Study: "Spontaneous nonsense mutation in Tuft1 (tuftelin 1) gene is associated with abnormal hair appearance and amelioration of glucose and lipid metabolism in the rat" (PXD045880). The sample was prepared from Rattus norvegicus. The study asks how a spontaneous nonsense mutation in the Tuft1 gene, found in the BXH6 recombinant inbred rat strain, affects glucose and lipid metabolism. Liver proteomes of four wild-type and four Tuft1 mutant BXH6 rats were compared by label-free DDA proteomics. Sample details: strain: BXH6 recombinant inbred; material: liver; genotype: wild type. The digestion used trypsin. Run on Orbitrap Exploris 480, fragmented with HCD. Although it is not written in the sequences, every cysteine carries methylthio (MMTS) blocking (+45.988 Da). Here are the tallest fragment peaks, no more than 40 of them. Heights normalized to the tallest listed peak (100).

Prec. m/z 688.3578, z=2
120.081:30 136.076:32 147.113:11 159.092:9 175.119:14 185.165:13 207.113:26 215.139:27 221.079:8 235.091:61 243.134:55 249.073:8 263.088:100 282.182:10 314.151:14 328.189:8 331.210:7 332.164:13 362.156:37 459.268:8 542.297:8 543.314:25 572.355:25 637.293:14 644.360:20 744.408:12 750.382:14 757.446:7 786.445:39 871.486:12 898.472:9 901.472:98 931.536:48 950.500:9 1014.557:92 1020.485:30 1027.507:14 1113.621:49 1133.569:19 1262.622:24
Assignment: ICVLDVDLQGVR 0.99
PTMs: only the fixed ones
Formula: C58H102N16O18S2
Calculated mass: 1374.6999 Da
Precursor mass error: +0.8 ppm
Matched intensity: 55%
Backbone bonds with an ion: 9 of 11
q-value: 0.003
Protein match: Guanylate kinase (Guk1, A6HEY0)
Residues: 118-129
Organism: Rattus norvegicus
Observed mass: 1374.701 Da
Peak labels: b2 at 263.088; y8 at 901.472; y9 at 1014.557; a2 at 235.091; y10 at 1113.621; y7 at 786.445; b3 at 362.156; y5 at 572.355; y11 at 1262.622; y1 at 175.119; y4 at 459.268; int(CV) at 249.073; int(VLD) at 328.189; int(CV-CO) at 221.079; y3 at 331.210